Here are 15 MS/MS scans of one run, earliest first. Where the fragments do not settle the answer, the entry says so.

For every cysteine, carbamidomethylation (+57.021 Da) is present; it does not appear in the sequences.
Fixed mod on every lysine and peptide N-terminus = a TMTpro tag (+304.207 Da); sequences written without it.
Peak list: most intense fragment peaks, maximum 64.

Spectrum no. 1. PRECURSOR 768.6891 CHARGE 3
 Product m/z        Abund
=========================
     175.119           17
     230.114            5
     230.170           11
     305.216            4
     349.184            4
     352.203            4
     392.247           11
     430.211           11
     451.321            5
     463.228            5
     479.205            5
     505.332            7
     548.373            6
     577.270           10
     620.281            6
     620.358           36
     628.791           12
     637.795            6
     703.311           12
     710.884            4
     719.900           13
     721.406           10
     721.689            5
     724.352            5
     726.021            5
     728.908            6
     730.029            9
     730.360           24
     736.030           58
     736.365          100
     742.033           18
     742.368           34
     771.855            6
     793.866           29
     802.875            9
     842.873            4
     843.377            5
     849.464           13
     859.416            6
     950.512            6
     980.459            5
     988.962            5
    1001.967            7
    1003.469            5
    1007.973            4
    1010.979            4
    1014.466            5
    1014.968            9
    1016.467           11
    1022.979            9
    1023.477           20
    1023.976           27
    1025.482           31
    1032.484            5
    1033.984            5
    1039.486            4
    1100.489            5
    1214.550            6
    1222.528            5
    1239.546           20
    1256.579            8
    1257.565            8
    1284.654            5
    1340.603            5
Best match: SIDTQTPGGADRGS[Phospho]NNSSR, probability 0.99
Modified residues: phosphorylation on S14 | Protein's organism: Homo sapiens | Observed mass: 2303.045 Da | Residues whose order the peaks leave open: P7-S14
Fragment assignments:
m/z 175.119: y1
m/z 305.216: cleaved tag
m/z 349.184: y3
m/z 392.247: b1
m/z 430.211: y8-H3PO4^2
m/z 463.228: y4
m/z 505.332: b2
m/z 577.270: y5
m/z 620.358: b3
m/z 628.791: y13-H3PO4^2
m/z 703.311: y7-H3PO4
m/z 721.406: b4
m/z 736.030: p-H3PO4^3
m/z 736.365: p-H3PO4^3 M+1
m/z 793.866: y16-H3PO4^2
m/z 849.464: b5
m/z 859.416: y8-H3PO4
m/z 950.512: b6
m/z 1256.579: y13-H3PO4

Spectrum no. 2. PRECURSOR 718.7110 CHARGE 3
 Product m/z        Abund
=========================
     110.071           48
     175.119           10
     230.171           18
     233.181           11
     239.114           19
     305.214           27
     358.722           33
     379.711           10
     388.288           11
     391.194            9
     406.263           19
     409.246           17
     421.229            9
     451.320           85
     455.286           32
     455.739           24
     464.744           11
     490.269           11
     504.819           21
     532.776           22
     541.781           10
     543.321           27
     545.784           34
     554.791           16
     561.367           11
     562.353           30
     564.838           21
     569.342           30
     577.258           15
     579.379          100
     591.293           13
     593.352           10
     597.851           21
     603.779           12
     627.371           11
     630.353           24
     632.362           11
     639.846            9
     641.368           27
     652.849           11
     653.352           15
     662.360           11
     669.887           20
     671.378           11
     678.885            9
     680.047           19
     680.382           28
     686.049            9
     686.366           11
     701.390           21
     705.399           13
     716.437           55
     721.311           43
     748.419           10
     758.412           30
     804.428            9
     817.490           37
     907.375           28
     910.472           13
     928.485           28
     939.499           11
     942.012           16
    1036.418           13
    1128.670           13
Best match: THSAGTS[Phospho]PTITHQK, probability 0.60; else THSAGT[Phospho]SPTITHQK, probability 0.35
Protein's organism: Homo sapiens | Observed mass: 2153.111 Da
Fragment assignments under the best match:
m/z 110.071: H immonium
m/z 239.114: int TH
m/z 305.214: cleaved tag
m/z 358.722: y3^2
m/z 379.711: b5^2
m/z 406.263: b1
m/z 409.246: y4^2
m/z 421.229: b6-H2O^2
m/z 451.320: y1
m/z 464.744: b7-H3PO4^2
m/z 543.321: b2
m/z 561.367: y2-H2O
m/z 562.353: y2-NH3
m/z 564.838: y7^2
m/z 579.379: y2
m/z 603.779: b9-H2O^2
m/z 630.353: b3
m/z 686.049: p-H3PO4^3
m/z 701.390: b4
m/z 716.437: y3
m/z 758.412: b5
m/z 817.490: y4
m/z 928.485: b7-H3PO4
m/z 1128.670: y7

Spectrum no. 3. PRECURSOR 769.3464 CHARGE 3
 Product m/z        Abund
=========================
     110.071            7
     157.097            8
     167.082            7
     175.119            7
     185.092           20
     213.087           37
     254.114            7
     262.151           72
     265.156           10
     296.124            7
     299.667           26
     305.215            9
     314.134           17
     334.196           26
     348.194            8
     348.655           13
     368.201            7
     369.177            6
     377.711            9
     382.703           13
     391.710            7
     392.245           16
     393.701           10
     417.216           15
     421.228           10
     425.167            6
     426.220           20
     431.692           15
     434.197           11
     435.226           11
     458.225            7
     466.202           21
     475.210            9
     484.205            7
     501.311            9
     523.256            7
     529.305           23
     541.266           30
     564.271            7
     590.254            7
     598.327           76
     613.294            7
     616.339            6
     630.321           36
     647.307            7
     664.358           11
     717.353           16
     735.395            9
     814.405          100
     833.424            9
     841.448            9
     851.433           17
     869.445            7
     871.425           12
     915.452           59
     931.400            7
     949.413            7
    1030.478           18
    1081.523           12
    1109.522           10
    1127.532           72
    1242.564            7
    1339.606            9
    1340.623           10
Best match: SHS[Phospho]PSSPDPDTPSPVGDSR, probability 0.99
Modified residues: phosphorylation on S3 | Protein's organism: Homo sapiens | Observed mass: 2305.017 Da | Residues whose order the peaks leave open: P4-S6, P14-V15, G16-D17
Fragment assignments:
m/z 110.071: H immonium
m/z 157.097: int VG
m/z 167.082: int PS-H2O
m/z 175.119: y1
m/z 185.092: int PS
m/z 213.087: int PD
m/z 262.151: y2
m/z 265.156: b2^2
m/z 296.124: int PDT-H2O
m/z 299.667: b3-H3PO4^2
m/z 305.215: cleaved tag
m/z 314.134: int PDT
m/z 348.194: b4-H3PO4^2
m/z 348.655: b3^2
m/z 369.177: int PSSP
m/z 391.710: b5-H3PO4^2
m/z 392.245: b1
m/z 425.167: int PDPD
m/z 431.692: b5-H2O^2
m/z 434.197: y4
m/z 435.226: b6-H3PO4^2
m/z 458.225: y9^2
m/z 475.210: b6-H2O^2
m/z 484.205: int PSSPD
m/z 501.311: a2
m/z 529.305: b2
m/z 541.266: b8-H3PO4^2
m/z 564.271: y11^2
m/z 590.254: b8^2
m/z 598.327: b3-H3PO4
m/z 613.294: y6-NH3
m/z 630.321: y6
m/z 647.307: b10-H3PO4^2
m/z 717.353: y7
m/z 814.405: y8
m/z 869.445: b6-H3PO4
m/z 915.452: y9
m/z 949.413: b6-H2O
m/z 1030.478: y10
m/z 1081.523: b8-H3PO4
m/z 1109.522: y11-H2O
m/z 1127.532: y11
m/z 1242.564: y12
m/z 1339.606: y13

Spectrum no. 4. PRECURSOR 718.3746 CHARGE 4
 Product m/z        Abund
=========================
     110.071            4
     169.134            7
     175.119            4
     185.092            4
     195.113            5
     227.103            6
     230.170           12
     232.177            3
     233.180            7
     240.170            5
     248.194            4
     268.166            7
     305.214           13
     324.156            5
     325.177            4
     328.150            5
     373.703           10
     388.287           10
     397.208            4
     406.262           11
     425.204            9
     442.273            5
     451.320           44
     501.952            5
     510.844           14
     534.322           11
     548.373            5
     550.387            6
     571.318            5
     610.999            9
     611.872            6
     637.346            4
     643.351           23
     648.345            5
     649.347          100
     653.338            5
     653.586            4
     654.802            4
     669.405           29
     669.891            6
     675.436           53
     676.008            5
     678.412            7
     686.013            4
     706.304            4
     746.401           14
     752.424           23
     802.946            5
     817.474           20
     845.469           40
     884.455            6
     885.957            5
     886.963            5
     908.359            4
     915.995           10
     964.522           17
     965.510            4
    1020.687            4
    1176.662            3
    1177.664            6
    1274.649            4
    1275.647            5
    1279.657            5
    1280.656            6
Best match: TQDPVPPETPS[Phospho]DSDHKK, probability 0.85; else TQDPVPPET[Phospho]PSDSDHKK, probability 0.10
Modified residues: phosphorylation on S11 | Protein's organism: Homo sapiens | Observed mass: 2869.469 Da | Residues whose order the peaks leave open: P6-D12, S13-D14, H15-K16
Fragment assignments under the best match:
m/z 110.071: H immonium
m/z 195.113: int PP
m/z 227.103: int PE
m/z 305.214: cleaved tag
m/z 324.156: int PPE
m/z 328.150: int PET
m/z 406.262: b1
m/z 425.204: int PPET
m/z 451.320: y1
m/z 510.844: y3^2
m/z 534.322: b2
m/z 611.872: y5^2
m/z 649.347: b3
m/z 676.008: y12^3
m/z 746.401: b4
m/z 752.424: y8-H3PO4^2
m/z 802.946: y9-H3PO4^2
m/z 817.474: a5
m/z 845.469: b5
m/z 915.995: y11-H3PO4^2
m/z 964.522: y12-H3PO4^2
m/z 1020.687: y3

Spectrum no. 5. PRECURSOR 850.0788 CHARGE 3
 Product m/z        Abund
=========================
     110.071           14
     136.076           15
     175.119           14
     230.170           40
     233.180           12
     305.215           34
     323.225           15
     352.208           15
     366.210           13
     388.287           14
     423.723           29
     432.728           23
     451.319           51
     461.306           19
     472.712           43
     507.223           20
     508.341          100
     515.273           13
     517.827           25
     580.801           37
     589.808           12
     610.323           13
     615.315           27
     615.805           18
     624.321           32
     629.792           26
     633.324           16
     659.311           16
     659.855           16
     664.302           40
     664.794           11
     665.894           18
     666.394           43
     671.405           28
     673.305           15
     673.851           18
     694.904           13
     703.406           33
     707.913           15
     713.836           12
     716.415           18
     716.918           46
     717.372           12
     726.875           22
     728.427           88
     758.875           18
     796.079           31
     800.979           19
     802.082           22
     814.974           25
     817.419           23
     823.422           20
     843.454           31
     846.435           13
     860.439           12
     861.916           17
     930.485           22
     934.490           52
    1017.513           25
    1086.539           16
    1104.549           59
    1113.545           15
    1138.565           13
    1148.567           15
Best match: RSS[Phospho]NDSLNSVSSSDGYGK, probability 0.55; else RS[Phospho]SNDSLNSVSSSDGYGK, probability 0.40
Protein's organism: Homo sapiens | Observed mass: 2547.215 Da
Fragment assignments under the best match:
m/z 136.076: Y immonium
m/z 305.215: cleaved tag
m/z 366.210: b4-H3PO4^2
m/z 423.723: b5-H3PO4^2
m/z 451.319: y1
m/z 472.712: b5^2
m/z 507.223: b6-H2O^2
m/z 508.341: y2
m/z 580.801: b8-H3PO4^2
m/z 624.321: b9-H3PO4^2
m/z 629.792: b8^2
m/z 664.302: b9-H2O^2
m/z 664.794: b9-NH3^2
m/z 671.405: y3
m/z 673.305: b9^2
m/z 673.851: b10-H3PO4^2
m/z 713.836: b10-H2O^2
m/z 717.372: b11-H3PO4^2
m/z 728.427: y4
m/z 817.419: p-H3PO4^3
m/z 843.454: y5
m/z 846.435: b5-H3PO4
m/z 861.916: b14-H3PO4^2
m/z 930.485: y6
m/z 1017.513: y7
m/z 1086.539: y8-H2O
m/z 1104.549: y8

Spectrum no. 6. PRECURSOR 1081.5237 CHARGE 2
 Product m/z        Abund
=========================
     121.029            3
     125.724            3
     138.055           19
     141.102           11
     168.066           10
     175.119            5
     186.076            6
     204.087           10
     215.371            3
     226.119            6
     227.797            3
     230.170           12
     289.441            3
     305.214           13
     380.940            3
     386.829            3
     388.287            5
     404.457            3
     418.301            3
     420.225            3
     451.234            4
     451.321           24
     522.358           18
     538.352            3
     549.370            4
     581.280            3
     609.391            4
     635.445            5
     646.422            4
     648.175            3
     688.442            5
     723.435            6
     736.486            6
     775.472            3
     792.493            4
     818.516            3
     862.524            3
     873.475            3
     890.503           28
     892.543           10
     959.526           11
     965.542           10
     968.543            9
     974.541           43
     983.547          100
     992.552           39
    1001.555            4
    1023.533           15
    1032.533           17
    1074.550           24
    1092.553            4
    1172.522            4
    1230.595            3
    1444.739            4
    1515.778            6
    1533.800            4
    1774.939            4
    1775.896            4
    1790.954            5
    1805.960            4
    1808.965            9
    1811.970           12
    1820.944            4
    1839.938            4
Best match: LNRSDS[Phospho]DSS[Phospho]TLAK, probability 0.60; else LNRSDS[Phospho]DS[Phospho]STLAK, probability 0.40
Protein's organism: Homo sapiens | Observed mass: 2161.033 Da
Fragment assignments under the best match:
m/z 305.214: cleaved tag
m/z 418.301: b1
m/z 451.321: y1
m/z 522.358: y2
m/z 635.445: y3
m/z 688.442: b3
m/z 736.486: y4
m/z 775.472: b4
m/z 873.475: b5-NH3
m/z 890.503: b5
m/z 892.543: y6-H3PO4
m/z 959.526: b6-H3PO4
m/z 1032.533: p-H3PO4^2
m/z 1074.550: b7-H3PO4
m/z 1172.522: b7

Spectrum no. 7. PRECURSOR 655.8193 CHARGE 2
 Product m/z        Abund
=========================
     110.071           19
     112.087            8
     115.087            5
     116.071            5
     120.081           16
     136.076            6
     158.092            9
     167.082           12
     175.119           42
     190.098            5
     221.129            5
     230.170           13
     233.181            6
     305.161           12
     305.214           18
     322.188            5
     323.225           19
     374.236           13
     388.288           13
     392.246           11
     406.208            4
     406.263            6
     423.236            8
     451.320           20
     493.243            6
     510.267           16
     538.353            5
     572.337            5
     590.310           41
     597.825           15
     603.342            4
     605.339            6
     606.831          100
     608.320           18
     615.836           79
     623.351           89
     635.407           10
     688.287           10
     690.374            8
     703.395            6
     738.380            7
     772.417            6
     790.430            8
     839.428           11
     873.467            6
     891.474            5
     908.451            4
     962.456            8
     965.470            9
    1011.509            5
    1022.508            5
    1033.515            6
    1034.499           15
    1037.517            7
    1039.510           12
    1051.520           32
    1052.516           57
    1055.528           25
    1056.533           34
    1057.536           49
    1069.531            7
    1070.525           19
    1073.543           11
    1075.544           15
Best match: S[Phospho]TDISTFR, probability 0.80; else ST[Phospho]DISTFR, probability 0.15
Protein's organism: Homo sapiens | Observed mass: 1309.624 Da
Fragment assignments under the best match:
m/z 112.087: R-NH3 immonium
m/z 120.081: F immonium
m/z 158.092: y1-NH3
m/z 175.119: y1
m/z 305.161: y2-NH3
m/z 305.214: cleaved tag
m/z 322.188: y2
m/z 406.208: y3-NH3
m/z 423.236: y3
m/z 493.243: y4-NH3
m/z 510.267: y4
m/z 590.310: b3-H3PO4
m/z 605.339: y5-H2O
m/z 606.831: p-H3PO4^2
m/z 623.351: y5
m/z 688.287: b3
m/z 703.395: b4-H3PO4
m/z 738.380: y6
m/z 790.430: b5-H3PO4
m/z 839.428: y7
m/z 891.474: b6-H3PO4

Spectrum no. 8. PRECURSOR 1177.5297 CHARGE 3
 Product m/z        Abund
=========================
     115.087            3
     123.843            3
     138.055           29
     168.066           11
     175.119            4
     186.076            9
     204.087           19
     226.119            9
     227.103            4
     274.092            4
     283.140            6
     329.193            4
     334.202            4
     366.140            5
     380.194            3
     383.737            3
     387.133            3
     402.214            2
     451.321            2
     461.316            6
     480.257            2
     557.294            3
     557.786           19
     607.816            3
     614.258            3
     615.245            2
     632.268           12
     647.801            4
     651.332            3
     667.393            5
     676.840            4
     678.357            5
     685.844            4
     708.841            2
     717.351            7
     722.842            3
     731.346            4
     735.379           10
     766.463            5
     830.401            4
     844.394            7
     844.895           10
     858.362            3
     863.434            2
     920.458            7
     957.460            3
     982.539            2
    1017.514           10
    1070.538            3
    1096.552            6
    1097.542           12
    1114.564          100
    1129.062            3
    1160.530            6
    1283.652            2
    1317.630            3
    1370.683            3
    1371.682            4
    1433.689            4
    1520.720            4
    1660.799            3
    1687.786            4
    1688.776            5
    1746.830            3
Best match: RHS[Phospho]VSEMTSCPEPQGFSDPPGQGPTGTFR, probability 0.99
Modified residues: phosphorylation on S3 | Protein's organism: Homo sapiens | Observed mass: 3529.567 Da | Residues whose order the peaks leave open: H2-M7, T8-Q14, G15-D18, P24-T25, G26-F28
Fragment assignments:
m/z 175.119: y1
m/z 226.119: int PQ
m/z 227.103: int PE
m/z 283.140: int PQG
m/z 334.202: b3-H3PO4^2
m/z 380.194: int PPGQ
m/z 383.737: b4-H3PO4^2
m/z 387.133: int CPE
m/z 461.316: b1
m/z 480.257: y4
m/z 557.294: b7-H3PO4^2
m/z 557.786: y11^2
m/z 607.816: b8-H3PO4^2
m/z 632.268: int PQGFSD
m/z 647.801: b8-H2O^2
m/z 651.332: b9-H3PO4^2
m/z 667.393: b3-H3PO4
m/z 678.357: y6
m/z 731.346: b10-H3PO4^2
m/z 735.379: y7
m/z 766.463: b4-H3PO4
m/z 844.394: b12-H3PO4^2
m/z 844.895: b12-H3PO4^2 M+1
m/z 863.434: y8
m/z 920.458: y9
m/z 982.539: b6-H3PO4
m/z 1017.514: y10
m/z 1096.552: y11-H2O
m/z 1097.542: y11-NH3
m/z 1114.564: y11
m/z 1160.530: y22^2
m/z 1520.720: y15
m/z 1687.786: b12-H3PO4
m/z 1688.776: b12-H3PO4 M+1

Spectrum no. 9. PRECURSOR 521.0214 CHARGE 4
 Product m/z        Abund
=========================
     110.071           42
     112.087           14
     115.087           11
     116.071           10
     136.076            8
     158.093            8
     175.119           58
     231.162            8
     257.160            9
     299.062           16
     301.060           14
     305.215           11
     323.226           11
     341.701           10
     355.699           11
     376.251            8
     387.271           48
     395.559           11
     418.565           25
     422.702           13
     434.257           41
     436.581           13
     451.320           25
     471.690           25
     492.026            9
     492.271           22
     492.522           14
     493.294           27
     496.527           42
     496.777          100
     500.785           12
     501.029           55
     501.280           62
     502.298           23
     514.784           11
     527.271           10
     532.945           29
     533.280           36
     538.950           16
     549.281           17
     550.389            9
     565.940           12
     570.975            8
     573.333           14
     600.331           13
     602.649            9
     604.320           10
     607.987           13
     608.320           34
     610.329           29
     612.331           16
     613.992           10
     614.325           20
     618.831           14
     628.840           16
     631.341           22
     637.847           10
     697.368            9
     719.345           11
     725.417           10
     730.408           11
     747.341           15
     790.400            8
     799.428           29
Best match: REHGPFRS[Phospho]VEDLVR, probability 0.99
Modified residues: phosphorylation on S8 | Protein's organism: Homo sapiens | Observed mass: 2080.056 Da | Residues whose order the peaks leave open: E2-F6, L12-V13
Fragment assignments:
m/z 110.071: H immonium
m/z 112.087: R-NH3 immonium
m/z 158.093: y1-NH3
m/z 175.119: y1
m/z 231.162: b1^2
m/z 257.160: y2-NH3
m/z 305.215: cleaved tag
m/z 355.699: b3-NH3^2
m/z 387.271: y3
m/z 395.559: b7^3
m/z 496.527: p-H3PO4^4
m/z 502.298: y4
m/z 514.784: b6^2
m/z 573.333: b2-NH3
m/z 600.331: y10-H3PO4^2
m/z 628.840: y11-H3PO4^2
m/z 631.341: y5
m/z 697.368: y12-H3PO4^2
m/z 730.408: y6
m/z 799.428: y7-H3PO4

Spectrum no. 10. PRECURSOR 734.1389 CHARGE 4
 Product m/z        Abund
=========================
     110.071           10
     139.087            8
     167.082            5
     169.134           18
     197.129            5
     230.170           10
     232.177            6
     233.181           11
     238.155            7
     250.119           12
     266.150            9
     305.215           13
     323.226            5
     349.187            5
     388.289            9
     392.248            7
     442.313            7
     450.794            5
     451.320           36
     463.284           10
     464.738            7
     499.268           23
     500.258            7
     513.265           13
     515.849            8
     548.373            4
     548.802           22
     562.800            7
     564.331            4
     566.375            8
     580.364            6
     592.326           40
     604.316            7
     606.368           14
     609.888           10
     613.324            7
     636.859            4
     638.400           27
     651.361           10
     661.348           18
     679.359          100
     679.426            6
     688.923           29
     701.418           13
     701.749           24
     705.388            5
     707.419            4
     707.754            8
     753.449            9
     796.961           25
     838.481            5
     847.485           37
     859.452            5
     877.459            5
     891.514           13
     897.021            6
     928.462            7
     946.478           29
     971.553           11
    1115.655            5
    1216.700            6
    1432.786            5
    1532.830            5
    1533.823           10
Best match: SAESPTS[Phospho]PVTSETGSTFKK, probability 0.95
Modified residues: phosphorylation on S7 | Protein's organism: Homo sapiens | Observed mass: 2932.526 Da | Residues whose order the peaks leave open: P5-T6, S7-P8
Fragment assignments:
m/z 169.134: int PV-CO
m/z 197.129: int PV
m/z 305.215: cleaved tag
m/z 392.248: b1
m/z 442.313: y2^2
m/z 451.320: y1
m/z 463.284: b2
m/z 515.849: y3^2
m/z 564.331: a3
m/z 566.375: y4^2
m/z 592.326: b3
m/z 609.888: y5^2
m/z 638.400: y6^2
m/z 651.361: a4
m/z 661.348: b4-H2O
m/z 679.359: b4
m/z 688.923: y7^2
m/z 753.449: y8^2
m/z 796.961: y9^2
m/z 838.481: y10-H2O^2
m/z 847.485: y10^2
m/z 859.452: b6-H2O
m/z 877.459: b6
m/z 897.021: y11^2
m/z 946.478: b7-H3PO4

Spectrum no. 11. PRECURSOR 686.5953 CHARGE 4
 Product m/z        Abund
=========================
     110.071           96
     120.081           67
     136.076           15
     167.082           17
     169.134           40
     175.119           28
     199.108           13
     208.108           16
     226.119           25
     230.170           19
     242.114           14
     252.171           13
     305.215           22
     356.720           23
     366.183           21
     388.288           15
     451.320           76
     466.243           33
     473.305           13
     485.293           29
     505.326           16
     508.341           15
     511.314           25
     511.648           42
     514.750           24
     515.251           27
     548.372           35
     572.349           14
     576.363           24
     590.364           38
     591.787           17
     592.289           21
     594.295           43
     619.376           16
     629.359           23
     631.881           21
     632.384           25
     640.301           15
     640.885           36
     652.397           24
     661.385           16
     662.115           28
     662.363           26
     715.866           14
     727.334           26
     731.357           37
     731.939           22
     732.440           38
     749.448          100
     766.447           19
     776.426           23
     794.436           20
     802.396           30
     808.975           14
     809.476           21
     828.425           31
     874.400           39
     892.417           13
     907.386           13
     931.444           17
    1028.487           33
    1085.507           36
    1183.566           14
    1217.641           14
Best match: S[Phospho]VSSFPVPQDNVDTHPGSGK, probability 0.65; else SVS[Phospho]SFPVPQDNVDTHPGSGK, probability 0.20
Protein's organism: Homo sapiens | Observed mass: 2742.352 Da
Fragment assignments under the best match:
m/z 110.071: H immonium
m/z 120.081: F immonium
m/z 242.114: int PGS
m/z 305.215: cleaved tag
m/z 451.320: y1
m/z 473.305: b2-H3PO4
m/z 508.341: y2
m/z 640.301: b3-H2O
m/z 652.397: y4
m/z 715.866: y11^2
m/z 727.334: b4-H2O
m/z 749.448: y5
m/z 794.436: b5-H3PO4
m/z 828.425: y13^2
m/z 874.400: b5-H2O
m/z 892.417: b5

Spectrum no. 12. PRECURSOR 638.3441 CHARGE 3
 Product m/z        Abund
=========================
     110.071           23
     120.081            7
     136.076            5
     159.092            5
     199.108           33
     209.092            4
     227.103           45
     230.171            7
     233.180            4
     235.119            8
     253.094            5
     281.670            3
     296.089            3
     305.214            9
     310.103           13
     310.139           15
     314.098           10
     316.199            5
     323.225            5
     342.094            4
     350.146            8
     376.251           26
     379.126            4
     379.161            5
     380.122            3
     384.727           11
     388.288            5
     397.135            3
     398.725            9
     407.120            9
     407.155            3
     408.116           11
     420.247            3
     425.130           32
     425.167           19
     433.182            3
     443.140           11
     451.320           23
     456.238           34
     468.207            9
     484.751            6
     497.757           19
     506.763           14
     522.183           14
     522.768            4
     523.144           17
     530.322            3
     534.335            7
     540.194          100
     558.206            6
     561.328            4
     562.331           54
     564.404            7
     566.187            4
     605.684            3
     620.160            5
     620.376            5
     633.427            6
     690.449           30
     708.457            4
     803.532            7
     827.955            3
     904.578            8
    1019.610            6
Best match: AWPHDTIGS[Phospho]LK, probability 0.90; else AWPHDT[Phospho]IGSLK, probability 0.05
Modified residues: phosphorylation on S9 | Protein's organism: Homo sapiens | Observed mass: 1912.010 Da | Residues whose order the peaks leave open: P3-H4, I7-S9
Fragment assignments under the best match:
m/z 110.071: H immonium
m/z 159.092: W immonium
m/z 305.214: cleaved tag
m/z 350.146: int PHD
m/z 376.251: b1
m/z 398.725: b4^2
m/z 451.320: y1
m/z 456.238: b5^2
m/z 497.757: b6-H2O^2
m/z 506.763: b6^2
m/z 534.335: a2
m/z 562.331: b2
m/z 564.404: y2
m/z 605.684: p-H3PO4^3
m/z 633.427: y3-H3PO4
m/z 690.449: y4-H3PO4
m/z 803.532: y5-H3PO4
m/z 904.578: y6-H3PO4
m/z 1019.610: y7-H3PO4

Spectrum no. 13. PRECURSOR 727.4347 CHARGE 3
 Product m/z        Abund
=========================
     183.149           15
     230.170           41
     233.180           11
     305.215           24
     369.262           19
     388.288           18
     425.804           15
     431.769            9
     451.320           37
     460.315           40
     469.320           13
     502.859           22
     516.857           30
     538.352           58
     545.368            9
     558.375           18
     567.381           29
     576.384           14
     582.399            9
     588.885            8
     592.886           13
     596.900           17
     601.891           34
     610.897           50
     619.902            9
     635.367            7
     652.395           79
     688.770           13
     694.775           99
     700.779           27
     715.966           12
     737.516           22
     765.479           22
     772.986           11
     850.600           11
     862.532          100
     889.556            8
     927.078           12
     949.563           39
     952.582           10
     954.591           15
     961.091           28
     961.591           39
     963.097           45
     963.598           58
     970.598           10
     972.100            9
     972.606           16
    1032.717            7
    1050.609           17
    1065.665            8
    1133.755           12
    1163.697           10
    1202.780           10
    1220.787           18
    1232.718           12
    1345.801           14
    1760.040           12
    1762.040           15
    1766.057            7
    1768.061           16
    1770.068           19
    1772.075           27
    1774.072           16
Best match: KLS[Phospho]LTSPLNSK, probability 0.99
Modified residues: phosphorylation on S3 | Protein's organism: Homo sapiens | Observed mass: 2179.282 Da | Residues whose order the peaks leave open: none
Fragment assignments:
m/z 305.215: cleaved tag
m/z 369.262: b1^2
m/z 425.804: b2^2
m/z 431.769: y5^2
m/z 451.320: y1
m/z 460.315: b3-H3PO4^2
m/z 516.857: b4-H3PO4^2
m/z 538.352: y2
m/z 567.381: b5-H3PO4^2
m/z 610.897: b6-H3PO4^2
m/z 635.367: y3-NH3
m/z 652.395: y3
m/z 694.775: p-H3PO4^3
m/z 715.966: b8-H3PO4^2
m/z 737.516: b1
m/z 765.479: y4
m/z 772.986: b9-H3PO4^2
m/z 850.600: b2
m/z 862.532: y5
m/z 949.563: y6
m/z 1050.609: y7
m/z 1133.755: b5-H3PO4
m/z 1163.697: y8
m/z 1220.787: b6-H3PO4
m/z 1232.718: y9-H3PO4
m/z 1345.801: y10-H3PO4

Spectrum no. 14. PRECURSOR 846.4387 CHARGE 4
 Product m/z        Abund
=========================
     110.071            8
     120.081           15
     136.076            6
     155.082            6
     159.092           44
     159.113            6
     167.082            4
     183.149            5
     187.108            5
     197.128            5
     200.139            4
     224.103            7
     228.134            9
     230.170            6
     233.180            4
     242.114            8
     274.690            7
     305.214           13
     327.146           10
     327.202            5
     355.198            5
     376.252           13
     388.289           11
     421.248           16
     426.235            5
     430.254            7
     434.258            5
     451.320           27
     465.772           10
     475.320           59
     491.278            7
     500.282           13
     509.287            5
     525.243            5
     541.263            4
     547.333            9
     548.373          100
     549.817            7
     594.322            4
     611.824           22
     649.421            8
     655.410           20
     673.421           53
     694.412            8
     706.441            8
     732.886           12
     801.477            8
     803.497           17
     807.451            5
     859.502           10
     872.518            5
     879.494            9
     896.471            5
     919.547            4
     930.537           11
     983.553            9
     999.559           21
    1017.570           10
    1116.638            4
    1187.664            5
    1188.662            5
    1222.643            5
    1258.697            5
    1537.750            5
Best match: AVPTWASVQVVDDPGSLASVES[Phospho]PGTPK, probability 0.95
Modified residues: phosphorylation on S22 | Protein's organism: Homo sapiens | Observed mass: 3381.726 Da | Residues whose order the peaks leave open: P3-T4, Q9-S22
Fragment assignments:
m/z 155.082: int PG
m/z 159.092: W immonium
m/z 159.113: int SV-CO
m/z 187.108: int SV
m/z 197.128: int VP
m/z 200.139: int VQ-CO
m/z 224.103: int PGS-H2O
m/z 228.134: int VQ
m/z 242.114: int PGS
m/z 274.690: y2^2
m/z 305.214: cleaved tag
m/z 327.202: int VQV
m/z 355.198: int PGSL
m/z 376.252: b1
m/z 426.235: int PGSLA
m/z 451.320: y1
m/z 475.320: b2
m/z 541.263: y7-H2O^2
m/z 548.373: y2
m/z 649.421: y3
m/z 655.410: b4-H2O
m/z 673.421: b4
m/z 706.441: y4
m/z 803.497: y5
m/z 859.502: b5
m/z 872.518: y6-H3PO4
m/z 930.537: b6
m/z 999.559: b7-H2O
m/z 1017.570: b7
m/z 1116.638: b8
m/z 1187.664: y9-H3PO4
m/z 1188.662: y9-H3PO4 M+1
m/z 1258.697: y10-H3PO4

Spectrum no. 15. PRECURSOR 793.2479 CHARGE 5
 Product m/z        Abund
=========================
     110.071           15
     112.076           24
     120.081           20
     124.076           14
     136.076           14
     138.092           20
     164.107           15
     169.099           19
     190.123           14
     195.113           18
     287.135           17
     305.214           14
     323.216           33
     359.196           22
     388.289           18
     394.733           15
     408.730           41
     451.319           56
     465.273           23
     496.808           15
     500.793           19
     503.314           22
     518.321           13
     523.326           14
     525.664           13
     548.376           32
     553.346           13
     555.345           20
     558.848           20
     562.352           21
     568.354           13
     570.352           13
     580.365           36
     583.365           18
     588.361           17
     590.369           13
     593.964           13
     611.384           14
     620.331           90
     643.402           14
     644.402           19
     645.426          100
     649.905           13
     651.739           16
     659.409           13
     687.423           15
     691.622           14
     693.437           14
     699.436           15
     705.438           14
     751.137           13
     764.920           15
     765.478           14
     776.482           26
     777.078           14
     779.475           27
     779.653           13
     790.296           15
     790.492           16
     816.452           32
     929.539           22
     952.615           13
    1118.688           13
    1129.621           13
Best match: NSNPVIAELSQAINSGTLLSKPS[Phospho]PPLPPK, probability 0.80
Observed mass: 3961.203 Da
Fragment assignments:
m/z 287.135: int SQA
m/z 305.214: cleaved tag
m/z 323.216: y3^2
m/z 451.319: y1
m/z 548.376: y2
m/z 620.331: b3
m/z 645.426: y3
m/z 816.452: b5
m/z 929.539: b6
m/z 952.615: y6
m/z 1118.688: y8-H3PO4
m/z 1129.621: b8

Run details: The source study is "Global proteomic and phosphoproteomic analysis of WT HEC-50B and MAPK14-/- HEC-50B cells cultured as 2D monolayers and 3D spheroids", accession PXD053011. Source organism: Homo sapiens. Experimental condition: strain: HEC-50B; material: cells; time: 12 days culture; extract: phosphopeptides (Fe-NTA enrichment); mixed conditions: wild type and MAPK14 knockout, 2D monolayer and 3D spheroid; fraction: 2. Enzymatic digestion was performed using trypsin. Note that the data were acquired on Orbitrap Exploris 480 with HCD fragmentation.